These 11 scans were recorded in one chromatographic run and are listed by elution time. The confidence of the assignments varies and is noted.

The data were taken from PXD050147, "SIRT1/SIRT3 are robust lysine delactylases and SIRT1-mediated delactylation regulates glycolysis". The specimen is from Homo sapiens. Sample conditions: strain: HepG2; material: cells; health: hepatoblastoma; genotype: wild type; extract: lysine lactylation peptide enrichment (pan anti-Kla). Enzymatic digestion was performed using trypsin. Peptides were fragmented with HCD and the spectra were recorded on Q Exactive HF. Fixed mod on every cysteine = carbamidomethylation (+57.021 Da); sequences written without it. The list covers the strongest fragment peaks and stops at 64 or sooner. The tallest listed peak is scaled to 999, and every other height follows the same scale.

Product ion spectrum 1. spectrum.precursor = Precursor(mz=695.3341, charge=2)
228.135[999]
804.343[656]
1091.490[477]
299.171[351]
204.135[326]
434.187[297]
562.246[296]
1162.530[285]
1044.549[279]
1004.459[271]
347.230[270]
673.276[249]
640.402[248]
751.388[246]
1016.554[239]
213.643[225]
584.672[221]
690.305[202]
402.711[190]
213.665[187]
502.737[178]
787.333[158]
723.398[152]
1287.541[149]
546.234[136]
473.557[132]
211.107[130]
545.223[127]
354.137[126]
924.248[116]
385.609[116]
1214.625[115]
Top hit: INASK[+72.0211]NQQDDGK, probability 90%
Modifications: lactylation on K5 | Precursor mass error: +0.3 ppm | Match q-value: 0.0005 | Measured neutral mass: 1388.654 Da | Stretches of unproven order: I1-N2, G11-K12
Interpreted peaks: y2 204.14, y4 434.19, y5 562.25, y6 690.31, y7 804.34, y8 1004.46, y8^2+ 502.74, y9 1091.49, y10 1162.53, b2 228.14, b3 299.17, y5-17 545.22, y6-17 673.28, y7-17 787.33, b2-17 211.11

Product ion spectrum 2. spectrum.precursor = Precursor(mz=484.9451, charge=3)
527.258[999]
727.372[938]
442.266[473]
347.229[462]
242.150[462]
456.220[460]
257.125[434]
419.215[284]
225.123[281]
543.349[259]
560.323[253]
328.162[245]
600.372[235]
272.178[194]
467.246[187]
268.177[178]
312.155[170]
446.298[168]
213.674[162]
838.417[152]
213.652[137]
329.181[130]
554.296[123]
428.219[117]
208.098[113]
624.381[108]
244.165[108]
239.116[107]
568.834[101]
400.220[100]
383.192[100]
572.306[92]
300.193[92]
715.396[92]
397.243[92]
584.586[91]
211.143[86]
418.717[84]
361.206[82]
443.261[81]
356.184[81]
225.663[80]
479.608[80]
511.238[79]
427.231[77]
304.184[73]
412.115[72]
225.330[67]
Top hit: KRPLENDGPVK[+72.0211]K, probability 65%; or KRPLENDGPVKK[+72.0211], probability 10%
Measured neutral mass: 1451.813 Da
Interpreted peaks (best match): y2 347.23, y3 446.30, y4 543.35, y4^2+ 272.18, y5 600.37, y6 715.40, b5 624.38, b7^2+ 427.23, b2-17 268.18, b5-17^2+ 304.18, b6-17^2+ 361.21, b7-17^2+ 418.72, int(PVK[+72.0211]) 397.24

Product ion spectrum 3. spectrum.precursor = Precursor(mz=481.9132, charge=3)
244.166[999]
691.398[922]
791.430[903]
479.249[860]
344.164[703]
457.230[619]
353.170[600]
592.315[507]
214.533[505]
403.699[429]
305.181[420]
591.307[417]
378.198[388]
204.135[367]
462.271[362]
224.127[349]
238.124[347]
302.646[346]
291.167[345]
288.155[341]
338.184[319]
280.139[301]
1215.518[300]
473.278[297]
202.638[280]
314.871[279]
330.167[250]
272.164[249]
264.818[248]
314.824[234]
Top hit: HK[+72.0211]HETFITSSGK, probability 85%
Modifications: lactylation on K2 | Precursor mass error: +1.6 ppm | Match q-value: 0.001 | Measured neutral mass: 1442.718 Da | Stretches of unproven order: H1-K2, F6-I7, G11-K12
Interpreted peaks: y2 204.14, y3 291.17, y4 378.20, y5 479.25, b2 338.18, b3^2+ 238.12, b4^2+ 302.65, b5^2+ 353.17, y6-17^2+ 288.16, b3-18 457.23, b5-18^2+ 344.16

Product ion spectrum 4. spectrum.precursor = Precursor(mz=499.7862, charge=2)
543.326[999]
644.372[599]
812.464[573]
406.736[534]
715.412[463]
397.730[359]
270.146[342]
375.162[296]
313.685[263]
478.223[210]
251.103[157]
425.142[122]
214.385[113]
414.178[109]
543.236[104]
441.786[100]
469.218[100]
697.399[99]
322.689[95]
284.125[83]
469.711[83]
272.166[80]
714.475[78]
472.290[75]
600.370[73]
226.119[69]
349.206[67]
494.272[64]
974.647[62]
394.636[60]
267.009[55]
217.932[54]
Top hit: VSPATPK[+72.0211]AR, probability 90%
Modifications: lactylation on K7 | Precursor mass error: +2.2 ppm | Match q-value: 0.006 | Measured neutral mass: 997.558 Da | Stretches of unproven order: V1-S2, P6-R9
Interpreted peaks: y4 543.33, y4^2+ 272.17, y5 644.37, y5^2+ 322.69, y6 715.41, y7 812.46, y7^2+ 406.74, y5-18^2+ 313.69, y6-18 697.40, y6-18^2+ 349.21, y7-18^2+ 397.73, int(PAT) 270.15

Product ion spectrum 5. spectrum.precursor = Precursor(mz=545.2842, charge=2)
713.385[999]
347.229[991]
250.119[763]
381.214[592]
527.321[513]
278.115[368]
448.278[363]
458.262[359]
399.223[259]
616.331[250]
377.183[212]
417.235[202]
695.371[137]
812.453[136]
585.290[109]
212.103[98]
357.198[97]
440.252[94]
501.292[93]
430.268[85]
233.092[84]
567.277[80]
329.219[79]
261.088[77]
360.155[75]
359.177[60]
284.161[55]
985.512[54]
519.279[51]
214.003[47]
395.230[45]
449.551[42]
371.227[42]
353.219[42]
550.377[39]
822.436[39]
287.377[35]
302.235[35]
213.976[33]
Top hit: NYVPPK[+72.0211]GDK, probability 85%
Modifications: lactylation on K6 | Precursor mass error: +3.3 ppm | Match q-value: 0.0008 | Measured neutral mass: 1088.554 Da | Stretches of unproven order: N1-Y2, K6-K9
Interpreted peaks: y4 519.28, y5 616.33, y6 713.39, y6^2+ 357.20, y7 812.45, b2 278.12, b3 377.18, y6-18 695.37, b2-17 261.09, b3-17 360.16, a2 250.12, int(PPK[+72.0211]) 395.23, int(PPK[+72.0211]GD) 567.28

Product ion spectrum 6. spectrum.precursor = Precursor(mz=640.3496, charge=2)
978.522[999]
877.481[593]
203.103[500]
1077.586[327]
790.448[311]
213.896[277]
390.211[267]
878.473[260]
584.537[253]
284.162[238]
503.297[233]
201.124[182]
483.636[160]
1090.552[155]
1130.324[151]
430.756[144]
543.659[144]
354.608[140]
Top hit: TTVTSSK[+72.0211]ISQR, probability 90%
Modifications: lactylation on K7 | Precursor mass error: +5.2 ppm | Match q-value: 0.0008 | Measured neutral mass: 1278.685 Da | Stretches of unproven order: S6-K7, S9-R11
Interpreted peaks: y3 390.21, y4 503.30, y6 790.45, y7 877.48, y8 978.52, y9 1077.59, b2 203.10, b3-18 284.16, int(TV) 201.12

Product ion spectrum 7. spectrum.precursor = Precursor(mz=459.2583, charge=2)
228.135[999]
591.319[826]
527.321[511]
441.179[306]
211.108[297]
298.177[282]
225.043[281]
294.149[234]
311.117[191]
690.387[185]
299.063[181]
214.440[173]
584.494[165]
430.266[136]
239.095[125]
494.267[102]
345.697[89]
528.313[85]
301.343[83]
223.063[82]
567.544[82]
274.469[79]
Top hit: LNVPK[+72.0211]M[+15.9949]K, probability 75%
Measured neutral mass: 916.502 Da
Interpreted peaks: y2 294.15, y3 494.27, y4 591.32, y5 690.39, y5^2+ 345.70, b2 228.14, y3-64 430.27, y4-64 527.32, b2-17 211.11, int(PK[+72.0211]) 298.18

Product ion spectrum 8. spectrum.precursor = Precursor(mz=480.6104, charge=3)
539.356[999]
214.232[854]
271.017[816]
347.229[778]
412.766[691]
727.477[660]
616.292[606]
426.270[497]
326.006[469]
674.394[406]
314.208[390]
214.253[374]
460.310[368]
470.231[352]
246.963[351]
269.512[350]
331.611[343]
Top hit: KEETQPPVALK[+72.0211]K, probability 35%
Measured neutral mass: 1438.809 Da
Interpreted peaks: y2 347.23, y3 460.31, y6 727.48, y7^2+ 412.77, b5 616.29, b4-18 470.23

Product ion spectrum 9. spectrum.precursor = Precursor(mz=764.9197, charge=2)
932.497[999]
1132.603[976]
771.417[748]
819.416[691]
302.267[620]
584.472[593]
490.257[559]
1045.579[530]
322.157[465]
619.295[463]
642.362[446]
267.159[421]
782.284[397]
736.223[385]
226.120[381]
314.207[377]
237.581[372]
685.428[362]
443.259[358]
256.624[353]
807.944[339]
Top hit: AVGPASILK[+72.0211]EVEDK selected as M+1, probability 40%
Measured neutral mass: 1527.825 Da (M+1 peak)
Interpreted peaks: y4 490.26, y5 619.30, y6 819.42, y7 932.50, y8 1045.58, y9 1132.60, int(GPA) 226.12, int(SIL) 314.21

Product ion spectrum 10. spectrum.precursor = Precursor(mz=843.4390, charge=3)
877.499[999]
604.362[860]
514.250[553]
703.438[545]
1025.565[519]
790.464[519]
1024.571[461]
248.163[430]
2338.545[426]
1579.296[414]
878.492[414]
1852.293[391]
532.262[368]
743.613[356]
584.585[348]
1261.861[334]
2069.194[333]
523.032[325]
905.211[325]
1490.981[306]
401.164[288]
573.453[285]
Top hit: TSETLSQAGQK[+72.0211]ASAAFSSVGSVITK selected as M+1, probability 40%
Measured neutral mass: 2527.295 Da (M+1 peak)
Interpreted peaks: y2 248.16, y6 604.36, y7 703.44, y8 790.46, y9 877.50, y10 1024.57, b5 532.26, b4-18 401.16, b5-18 514.25, y10 isotope 1025.57

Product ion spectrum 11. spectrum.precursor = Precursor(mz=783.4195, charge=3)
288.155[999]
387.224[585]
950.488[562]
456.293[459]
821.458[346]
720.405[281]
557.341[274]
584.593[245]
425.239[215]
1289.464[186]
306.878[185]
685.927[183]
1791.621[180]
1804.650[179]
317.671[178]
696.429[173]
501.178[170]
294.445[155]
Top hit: SK[+72.0211]VPVLDEGLTSVETYTPAIR selected as M+1, probability 40%
Measured neutral mass: 2347.237 Da (M+1 peak)
Interpreted peaks: y4 456.29, y5 557.34, y6 720.41, y7 821.46, y8 950.49, b2 288.16, b3 387.22, b6 696.43, int(PVLD) 425.24